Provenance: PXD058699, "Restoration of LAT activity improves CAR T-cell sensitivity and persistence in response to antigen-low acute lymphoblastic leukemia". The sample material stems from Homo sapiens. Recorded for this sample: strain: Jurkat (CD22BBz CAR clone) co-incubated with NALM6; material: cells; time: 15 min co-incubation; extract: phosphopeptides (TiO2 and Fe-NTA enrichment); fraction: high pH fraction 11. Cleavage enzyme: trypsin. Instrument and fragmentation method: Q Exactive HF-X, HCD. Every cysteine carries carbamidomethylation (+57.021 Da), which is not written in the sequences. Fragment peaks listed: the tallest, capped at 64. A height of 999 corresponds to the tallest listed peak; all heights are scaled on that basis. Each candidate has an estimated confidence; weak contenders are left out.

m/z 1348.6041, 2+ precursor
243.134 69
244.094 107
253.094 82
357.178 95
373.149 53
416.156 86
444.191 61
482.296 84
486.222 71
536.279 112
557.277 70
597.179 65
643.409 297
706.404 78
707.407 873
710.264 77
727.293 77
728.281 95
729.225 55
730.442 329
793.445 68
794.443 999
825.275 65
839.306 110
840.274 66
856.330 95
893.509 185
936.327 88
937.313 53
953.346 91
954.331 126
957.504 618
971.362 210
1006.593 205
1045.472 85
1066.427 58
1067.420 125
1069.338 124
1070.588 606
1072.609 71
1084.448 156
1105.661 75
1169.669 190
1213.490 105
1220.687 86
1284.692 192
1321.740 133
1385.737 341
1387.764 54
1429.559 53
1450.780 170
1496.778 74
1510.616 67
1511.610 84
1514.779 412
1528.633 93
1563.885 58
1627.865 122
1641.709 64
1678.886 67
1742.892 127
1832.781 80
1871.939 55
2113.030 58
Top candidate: LENEGS[Phospho]DEDIETDVLYSPQM[Oxidation]ALK[Label:2H(4)]
Estimated probability: 99%
Mods: phosphorylation on S6, oxidation on M20 and a SILAC label on K23
Precursor mass error: +6.5 ppm
Cleavages seen: 15 of 22
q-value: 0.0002
Residues the ladder does not order: L1-E2, G5-D7, P18-Q19, M20-K23
Ion assignments: y7 794.44, y6 707.41, y8 957.50, y9 1070.59, y13 1514.78, y12 1385.74, y7-CH4SO 730.44, y6-CH4SO 643.41, b9-H3PO4 971.36, y9-CH4SO 1006.59, y11 1284.69, y10 1169.67, y8-CH4SO 893.51, y13-CH4SO 1450.78, b10-H3PO4 1084.45, y12-CH4SO 1321.74, y15 1742.89, b9 1069.34, y14 1627.87, internal EN 244.09, b11-H3PO4 1213.49, b8-H3PO4 856.33, b3 357.18, b14-H3PO4 1528.63, y11-CH4SO 1220.69, y4 482.30, b7-H3PO4 727.29, y10-CH4SO 1105.66, y13-H2O 1496.78, b4 486.22, internal PQM[Oxidation]AL 557.28, b2 243.13, y15-CH4SO 1678.89, b7 825.28, b15-H3PO4 1641.71, internal PQM[Oxidation]A 444.19, y19-H3PO4 2113.03, y16 1871.94, b13-H3PO4 1429.56